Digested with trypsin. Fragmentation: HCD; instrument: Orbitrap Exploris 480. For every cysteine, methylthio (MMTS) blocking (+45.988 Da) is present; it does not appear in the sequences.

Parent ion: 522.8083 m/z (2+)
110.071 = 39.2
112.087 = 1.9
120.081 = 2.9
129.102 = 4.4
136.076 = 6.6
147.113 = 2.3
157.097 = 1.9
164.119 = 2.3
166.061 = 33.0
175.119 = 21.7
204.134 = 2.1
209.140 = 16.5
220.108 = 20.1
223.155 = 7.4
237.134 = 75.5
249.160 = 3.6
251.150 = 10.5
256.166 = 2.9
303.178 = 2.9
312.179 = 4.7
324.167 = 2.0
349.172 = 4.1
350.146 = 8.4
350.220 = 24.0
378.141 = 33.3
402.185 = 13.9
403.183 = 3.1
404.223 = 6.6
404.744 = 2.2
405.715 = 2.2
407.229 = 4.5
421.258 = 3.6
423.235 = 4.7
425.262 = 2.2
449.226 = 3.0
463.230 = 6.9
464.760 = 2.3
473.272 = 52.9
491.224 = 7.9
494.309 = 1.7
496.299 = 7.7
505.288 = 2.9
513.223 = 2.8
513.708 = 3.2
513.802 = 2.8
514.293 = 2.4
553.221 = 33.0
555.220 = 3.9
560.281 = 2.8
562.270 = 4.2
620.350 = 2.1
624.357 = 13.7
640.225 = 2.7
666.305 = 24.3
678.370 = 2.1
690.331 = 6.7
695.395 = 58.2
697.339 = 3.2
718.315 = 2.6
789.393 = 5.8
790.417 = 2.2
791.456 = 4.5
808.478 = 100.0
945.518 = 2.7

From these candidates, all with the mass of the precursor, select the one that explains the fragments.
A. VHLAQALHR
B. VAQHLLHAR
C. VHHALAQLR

A, i.e. VHLAQALHR.

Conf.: 0.99
Interpreted peaks: 175.12 y1, 312.18 y2, 425.26 y3, 496.30 y4, 624.36 y5, 695.40 y6, 808.48 y7, 404.74 y7++, 473.27 y8++, 237.13 b2, 350.22 b3, 421.26 b4, 620.35 b6, 678.37 y6-NH3, 791.46 y7-NH3, 464.76 y8-NH3++, 209.14 a2, 513.80 precursor-H2O++, 514.29 precursor-NH3++, 223.16 internal HL-CO, 251.15 internal HL, 110.07 imm. H, 112.09 imm. R-NH3